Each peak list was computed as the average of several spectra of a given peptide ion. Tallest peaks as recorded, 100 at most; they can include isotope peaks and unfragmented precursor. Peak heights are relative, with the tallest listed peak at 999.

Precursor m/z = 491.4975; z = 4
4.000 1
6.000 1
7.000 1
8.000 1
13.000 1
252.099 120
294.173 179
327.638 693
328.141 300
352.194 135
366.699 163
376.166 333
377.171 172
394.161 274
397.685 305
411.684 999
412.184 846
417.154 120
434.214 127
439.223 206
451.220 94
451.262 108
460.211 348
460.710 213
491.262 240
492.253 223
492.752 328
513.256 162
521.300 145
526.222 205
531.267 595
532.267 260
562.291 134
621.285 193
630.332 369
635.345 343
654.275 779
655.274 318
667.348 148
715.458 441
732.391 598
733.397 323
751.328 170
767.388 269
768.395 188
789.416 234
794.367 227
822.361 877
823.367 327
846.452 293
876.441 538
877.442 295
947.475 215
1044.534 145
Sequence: HHHNQPAPPASGPNQVFK (confident, 99%)
Modifications: none
Theoretical neutral mass: 1961.9609 Da
Share of listed intensity explained: 70%
Residues whose order the peaks leave open: H1-N4, Q15-V16, F17-K18
Fragment matches: 294.17 y2, 327.64 b5^2, 328.14 b5^2 13C, 366.70 y6^2, 376.17 b6^2, 394.16 b3-H2O, 411.68 b7^2, 412.18 b7^2 13C, 439.22 internal PNQV, 460.21 b8^2, 460.71 b8^2 13C, 521.30 y4, 526.22 b4, 562.29 y11-H2O^2, 635.35 y5, 654.28 b5, 655.27 b5 13C, 732.39 y6, 733.40 y6 13C, 751.33 b6, 767.39 y15-H2O^2, 789.42 y7, 794.37 a7, 822.36 b7, 823.37 b7 13C, 876.44 y8, 877.44 y8 13C, 947.48 y9, 1044.53 y10

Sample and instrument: The biological source of the sample is Zea mays. Acquired with CID fragmentation.